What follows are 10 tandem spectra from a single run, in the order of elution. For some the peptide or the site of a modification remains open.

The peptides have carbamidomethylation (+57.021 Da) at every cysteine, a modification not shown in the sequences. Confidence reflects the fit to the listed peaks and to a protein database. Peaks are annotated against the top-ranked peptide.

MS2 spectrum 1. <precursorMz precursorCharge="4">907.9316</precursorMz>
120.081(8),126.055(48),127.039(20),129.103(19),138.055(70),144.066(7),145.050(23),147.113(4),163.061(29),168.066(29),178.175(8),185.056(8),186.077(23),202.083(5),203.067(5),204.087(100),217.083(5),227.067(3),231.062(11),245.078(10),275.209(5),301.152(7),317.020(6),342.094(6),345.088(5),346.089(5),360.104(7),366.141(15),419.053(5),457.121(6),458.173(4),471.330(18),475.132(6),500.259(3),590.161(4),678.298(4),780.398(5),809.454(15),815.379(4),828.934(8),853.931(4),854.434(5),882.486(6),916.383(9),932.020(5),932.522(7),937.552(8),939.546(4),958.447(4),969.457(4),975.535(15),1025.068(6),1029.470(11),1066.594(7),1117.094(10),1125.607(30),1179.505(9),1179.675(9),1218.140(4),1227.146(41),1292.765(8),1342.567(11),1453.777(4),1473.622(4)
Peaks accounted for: y1 147.113; y7 809.454; y8 937.552; y9 1066.594; y10 1179.675; y11 1292.765; y15²⁺ 882.486; y16²⁺ 932.020; y17²⁺ 975.535; y18²⁺ 1025.068; b2 202.083; b3 301.152; b9 958.447; y1-H2O 129.103; b2-NH3 185.056; ox HexNAc fragment 138.055; ox HexNAc fragment 144.066; ox HexNAc-2H2O 168.066; ox HexNAc-H2O 186.077; ox HexNAc 204.087; ox HexHexNAc 366.141; Y0²⁺ 1125.607; Y1²⁺ 1227.146; y16²⁺ isotope 932.522
Best candidate: SNVSVEENVILEKPSHVELK, glycosylated (about 1379 Da of glycan, composition uncertain), probable, 90%

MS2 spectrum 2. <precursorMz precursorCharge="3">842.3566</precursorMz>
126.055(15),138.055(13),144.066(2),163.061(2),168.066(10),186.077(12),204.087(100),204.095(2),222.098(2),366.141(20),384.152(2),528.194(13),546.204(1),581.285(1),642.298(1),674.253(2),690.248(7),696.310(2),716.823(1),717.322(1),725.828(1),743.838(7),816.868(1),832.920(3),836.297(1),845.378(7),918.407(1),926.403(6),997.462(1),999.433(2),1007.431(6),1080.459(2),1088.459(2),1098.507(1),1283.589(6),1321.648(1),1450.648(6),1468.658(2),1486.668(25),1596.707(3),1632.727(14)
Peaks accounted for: y4 581.285; y8 997.462; y9 1098.507; ox HexNAc fragment 138.055; ox HexNAc fragment 144.066; ox HexNAc-2H2O 168.066; ox HexNAc-H2O 186.077; ox HexNAc 204.087; ox HexHexNAc 366.141; ox Hex2HexNAc 528.194; Y0²⁺ 642.298; Y1²⁺ 743.838; Y1+Fuc²⁺ 816.868; Y2²⁺ 845.378; Y2+Fuc²⁺ 918.407; Y3²⁺ 926.403; Y4²⁺ 1007.431; Y5²⁺ 1088.459; Y0 1283.589; Y1 1486.668; Y1+Fuc 1632.727
Best candidate: N[+1241.4545]ATGMEVGWYR, probable, 90%
Mods: an N-glycan of composition HexNAc3Hex3Fuc1 on N1
Bond coverage: 3 of 10

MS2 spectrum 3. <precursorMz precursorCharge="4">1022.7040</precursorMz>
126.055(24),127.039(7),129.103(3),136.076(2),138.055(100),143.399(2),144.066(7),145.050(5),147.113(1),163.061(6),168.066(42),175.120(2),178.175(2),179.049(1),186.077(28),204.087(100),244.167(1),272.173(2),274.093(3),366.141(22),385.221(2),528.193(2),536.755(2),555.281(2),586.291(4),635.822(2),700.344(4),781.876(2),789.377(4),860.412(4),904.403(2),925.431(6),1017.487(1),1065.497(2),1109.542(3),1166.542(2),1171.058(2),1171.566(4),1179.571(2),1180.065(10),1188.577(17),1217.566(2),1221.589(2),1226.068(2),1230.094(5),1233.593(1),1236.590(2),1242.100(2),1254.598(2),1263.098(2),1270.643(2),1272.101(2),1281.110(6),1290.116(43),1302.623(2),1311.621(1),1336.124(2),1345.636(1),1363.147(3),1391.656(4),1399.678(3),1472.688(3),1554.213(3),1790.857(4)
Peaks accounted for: y1 147.113; y3 385.221; y5 586.291; b4 555.281; b8 925.431; b9²⁺ 536.755; b10 1171.566; b11 1270.643; b11²⁺ 635.822; b12 1399.678; b12²⁺ 700.344; b13²⁺ 781.876; b15 1790.857; y1-H2O 129.103; ox HexNAc fragment 138.055; ox HexNAc fragment 144.066; ox HexNAc-2H2O 168.066; ox HexNAc-H2O 186.077; ox HexNAc 204.087; ox HexHexNAc 366.141; ox Hex2HexNAc 528.193; Y1³⁺ 860.412; Y1²⁺ 1290.116; Y1+Fuc²⁺ 1363.147; Y2²⁺ 1391.656; Y3²⁺ 1472.688; imm Y 136.076
Best candidate: HNFRPGTDFVVEYIDSNHTK, glycosylated (about 1712 Da of glycan, composition uncertain), probable, 90%

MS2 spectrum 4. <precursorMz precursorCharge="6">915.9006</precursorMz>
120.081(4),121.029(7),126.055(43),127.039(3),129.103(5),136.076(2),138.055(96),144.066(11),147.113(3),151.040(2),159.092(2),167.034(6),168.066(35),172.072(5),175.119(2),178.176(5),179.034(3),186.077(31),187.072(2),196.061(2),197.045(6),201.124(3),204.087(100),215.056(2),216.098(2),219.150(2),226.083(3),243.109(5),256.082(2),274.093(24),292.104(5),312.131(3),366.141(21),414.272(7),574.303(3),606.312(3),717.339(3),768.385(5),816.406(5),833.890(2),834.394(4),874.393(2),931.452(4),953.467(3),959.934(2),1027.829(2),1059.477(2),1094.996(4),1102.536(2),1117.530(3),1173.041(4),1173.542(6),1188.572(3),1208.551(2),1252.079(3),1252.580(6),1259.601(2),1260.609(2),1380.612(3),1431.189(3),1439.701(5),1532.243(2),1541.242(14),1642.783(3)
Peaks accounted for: y1 147.113; y5 606.312; b6 717.339; b7 816.406; b8 953.467; y1-H2O 129.103; b22-H2O²⁺ 1260.609; a2 219.150; ox HexNAc fragment 138.055; ox HexNAc fragment 144.066; ox HexNAc-2H2O 168.066; ox HexNAc-H2O 186.077; ox HexNAc 204.087; ox NeuAc-H2O 274.093; ox NeuAc 292.104; ox HexHexNAc 366.141; Y1³⁺ 1027.829; Y0²⁺ 1439.701; Y1²⁺ 1541.242; Y2²⁺ 1642.783; int(GE) 187.072; int(NQ) 243.109; imm F 120.081
Best candidate: VFFGEHVHGATINFTMENQIHQHGK plus an N-glycan near 2612 Da; its composition is open, probable, 90%

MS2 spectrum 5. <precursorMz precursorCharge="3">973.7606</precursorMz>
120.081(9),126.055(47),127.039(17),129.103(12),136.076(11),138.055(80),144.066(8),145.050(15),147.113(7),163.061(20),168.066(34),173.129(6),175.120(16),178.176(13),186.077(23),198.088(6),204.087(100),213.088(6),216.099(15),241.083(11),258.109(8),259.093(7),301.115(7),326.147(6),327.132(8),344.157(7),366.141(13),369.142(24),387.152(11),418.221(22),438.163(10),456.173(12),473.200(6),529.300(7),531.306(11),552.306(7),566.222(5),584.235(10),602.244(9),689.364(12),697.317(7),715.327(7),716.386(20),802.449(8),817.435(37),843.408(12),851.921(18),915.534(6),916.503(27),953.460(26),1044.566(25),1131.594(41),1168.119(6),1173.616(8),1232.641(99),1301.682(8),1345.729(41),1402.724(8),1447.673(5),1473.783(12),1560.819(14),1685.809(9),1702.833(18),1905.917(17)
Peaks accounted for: y1 147.113; y4 552.306; y5 689.364; y6 802.449; y7 915.534; y9 1173.616; y10 1301.682; y11 1402.724; b3 301.115; y1-H2O 129.103; ox HexNAc fragment 138.055; ox HexNAc fragment 144.066; ox HexNAc-2H2O 168.066; ox HexNAc-H2O 186.077; ox HexNAc 204.087; ox HexHexNAc 366.141; Y0²⁺ 851.921; Y1²⁺ 953.460; Y0 1702.833; Y1 1905.917; int(EE-H2O) 241.083; int(QE) 258.109; int(EE) 259.093; int(QEE-H2O) 369.142; int(QEE) 387.152; imm Y 136.076
Best candidate: DN[+1216.4229]ATQEEILHYLEK, probable, 90%
Mods: an N-glycan of composition HexNAc2Hex5 on N2
Bond coverage: 8 of 13
Protein match: Prosaposin (Psap, Q61207)
Organism: Mus musculus

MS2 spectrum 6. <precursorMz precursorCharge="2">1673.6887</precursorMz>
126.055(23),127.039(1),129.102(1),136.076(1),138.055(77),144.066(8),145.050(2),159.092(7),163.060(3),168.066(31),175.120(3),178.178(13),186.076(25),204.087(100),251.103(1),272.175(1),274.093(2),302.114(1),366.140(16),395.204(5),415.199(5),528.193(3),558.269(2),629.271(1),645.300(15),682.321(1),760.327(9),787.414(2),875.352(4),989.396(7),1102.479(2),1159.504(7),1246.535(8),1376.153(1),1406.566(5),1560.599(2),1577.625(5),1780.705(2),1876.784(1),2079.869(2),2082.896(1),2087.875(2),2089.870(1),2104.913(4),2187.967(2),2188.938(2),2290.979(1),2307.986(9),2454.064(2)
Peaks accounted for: y1 175.120; y3 395.204; y4 558.269; y5 645.300; y6 760.327; y7 875.352; y8 989.396; y9 1102.479; y10 1159.504; y11 1246.535; y12 1406.566; y14 1577.625; y16 1876.784; b3 415.199; y14-NH3 1560.599; b6-NH3 682.321; ox HexNAc fragment 138.055; ox HexNAc fragment 144.066; ox HexNAc-2H2O 168.066; ox HexNAc-H2O 186.076; ox HexNAc 204.087; ox HexHexNAc 366.140; ox Hex2HexNAc 528.193; Y0 2104.913; Y1 2307.986; int(SY) 251.103; int(DW) 302.114; imm Y 136.076; imm W 159.092
Best candidate: LDWLGN[+1241.4545]CSGLNDDSYGYR, probable, 90%
Mods: an N-glycan of composition HexNAc3Hex3Fuc1 on N6
Bond coverage: 14 of 17
Protein match: Sodium/potassium-transporting ATPase subunit beta-1 (Atp1b1, P14094)
Organism: Mus musculus

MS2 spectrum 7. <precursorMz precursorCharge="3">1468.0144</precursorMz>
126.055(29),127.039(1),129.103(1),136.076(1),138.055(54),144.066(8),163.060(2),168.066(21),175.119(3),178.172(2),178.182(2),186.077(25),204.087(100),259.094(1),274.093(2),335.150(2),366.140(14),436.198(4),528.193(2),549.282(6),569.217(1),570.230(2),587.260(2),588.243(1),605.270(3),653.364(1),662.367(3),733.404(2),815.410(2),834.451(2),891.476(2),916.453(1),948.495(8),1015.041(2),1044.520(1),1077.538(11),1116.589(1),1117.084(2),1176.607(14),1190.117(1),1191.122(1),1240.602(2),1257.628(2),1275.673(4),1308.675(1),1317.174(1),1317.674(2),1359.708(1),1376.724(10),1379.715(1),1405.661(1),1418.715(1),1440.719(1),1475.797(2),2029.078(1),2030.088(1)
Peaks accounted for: y1 175.119; y2 335.150; y3 436.198; y4 549.282; y5 662.367; y6 733.404; y7 834.451; y8 891.476; y9 948.495; y10 1077.538; y11 1176.607; y12 1275.673; y13 1376.724; y14 1475.797; y19 2029.078; y19²⁺ 1015.041; b6 605.270; b8 815.410; b9 916.453; b10 1044.520; b12 1257.628; y13-NH3 1359.708; b6-H2O 587.260; b6-NH3 588.243; b12-NH3 1240.602; b14-NH3 1440.719; ox HexNAc fragment 138.055; ox HexNAc fragment 144.066; ox HexNAc-2H2O 168.066; ox HexNAc-H2O 186.077; ox HexNAc 204.087; ox HexHexNAc 366.140; ox Hex2HexNAc 528.193; Y0²⁺ 1317.174; Y1²⁺ 1418.715; int(PLTQNV) 653.364; Y0²⁺ isotope 1317.674; y19 isotope 2030.088
Best candidate: GSQGQFPLTQNVTVVEGGTAILTCR with an N-glycan of about 1769 Da, composition not settled, probable, 90%

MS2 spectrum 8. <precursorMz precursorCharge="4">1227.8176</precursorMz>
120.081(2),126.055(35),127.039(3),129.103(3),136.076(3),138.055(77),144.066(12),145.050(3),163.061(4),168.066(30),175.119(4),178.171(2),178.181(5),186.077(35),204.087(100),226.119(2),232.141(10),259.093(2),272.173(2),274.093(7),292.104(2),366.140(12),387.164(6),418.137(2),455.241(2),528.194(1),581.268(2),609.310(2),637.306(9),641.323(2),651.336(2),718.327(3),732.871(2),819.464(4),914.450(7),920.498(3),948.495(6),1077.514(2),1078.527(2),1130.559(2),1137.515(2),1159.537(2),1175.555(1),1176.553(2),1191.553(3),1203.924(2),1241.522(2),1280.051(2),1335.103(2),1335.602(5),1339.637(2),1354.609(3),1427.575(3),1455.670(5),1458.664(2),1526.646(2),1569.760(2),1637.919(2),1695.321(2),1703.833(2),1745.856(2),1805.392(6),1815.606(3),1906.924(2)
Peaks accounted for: y1 175.119; y2 232.141; y5 581.268; y6 718.327; y8 914.450; y9 1077.514; y10 1191.553; y11 1354.609; y12 1455.670; b3 387.164; b5 637.306; b8 948.495; b12²⁺ 651.336; b13²⁺ 732.871; a5 609.310; a8 920.498; ox HexNAc fragment 138.055; ox HexNAc fragment 144.066; ox HexNAc-2H2O 168.066; ox HexNAc-H2O 186.077; ox HexNAc 204.087; ox HexHexNAc 366.140; ox Hex2HexNAc 528.194; Y1³⁺ 1203.924; Y0²⁺ 1703.833; Y1²⁺ 1805.392; Y2²⁺ 1906.924; int(PAG) 226.119; imm F 120.081; imm Y 136.076
Best candidate: RDDLHPTLPAGQYFLNITYNYPVHSFDGR carrying about 1502 Da of N-glycan of unsettled composition, probable, 90%

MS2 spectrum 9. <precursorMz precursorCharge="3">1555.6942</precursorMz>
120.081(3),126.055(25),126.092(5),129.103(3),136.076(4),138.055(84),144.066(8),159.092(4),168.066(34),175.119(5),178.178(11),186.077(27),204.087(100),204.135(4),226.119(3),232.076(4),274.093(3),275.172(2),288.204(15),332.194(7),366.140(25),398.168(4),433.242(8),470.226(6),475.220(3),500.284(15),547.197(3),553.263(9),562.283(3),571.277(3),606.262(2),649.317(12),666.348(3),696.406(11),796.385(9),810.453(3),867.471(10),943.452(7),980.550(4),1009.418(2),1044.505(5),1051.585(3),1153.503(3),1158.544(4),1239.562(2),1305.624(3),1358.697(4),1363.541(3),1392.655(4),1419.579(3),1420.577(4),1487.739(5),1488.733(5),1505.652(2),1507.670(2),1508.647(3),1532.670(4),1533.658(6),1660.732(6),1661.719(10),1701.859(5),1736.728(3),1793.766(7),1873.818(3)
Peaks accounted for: no ion series assigned
Best candidate: unknown

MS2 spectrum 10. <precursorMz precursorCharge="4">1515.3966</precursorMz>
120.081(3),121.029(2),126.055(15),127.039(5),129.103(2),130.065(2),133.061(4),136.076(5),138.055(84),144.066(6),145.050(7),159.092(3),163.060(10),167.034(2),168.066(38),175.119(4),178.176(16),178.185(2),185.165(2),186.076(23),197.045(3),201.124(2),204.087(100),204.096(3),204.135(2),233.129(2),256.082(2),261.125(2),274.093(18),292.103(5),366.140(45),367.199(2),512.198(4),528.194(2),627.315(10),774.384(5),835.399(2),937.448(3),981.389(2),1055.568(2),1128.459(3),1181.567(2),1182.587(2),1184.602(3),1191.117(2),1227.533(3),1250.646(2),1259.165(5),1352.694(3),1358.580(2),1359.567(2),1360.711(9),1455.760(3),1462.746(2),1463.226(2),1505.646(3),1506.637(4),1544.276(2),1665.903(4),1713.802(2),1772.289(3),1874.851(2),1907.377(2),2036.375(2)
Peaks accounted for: no ion series assigned
Best candidate: not identified

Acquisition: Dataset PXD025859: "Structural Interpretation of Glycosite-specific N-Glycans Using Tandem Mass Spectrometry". Recorded for this sample: organism: Mus musculus; material: brain; treatment: untreated; extract: MAX glycopeptide enrichment. Digestion protease: trypsin. The instrument in this experiment was Orbitrap Fusion Lumos; ions were fragmented by HCD.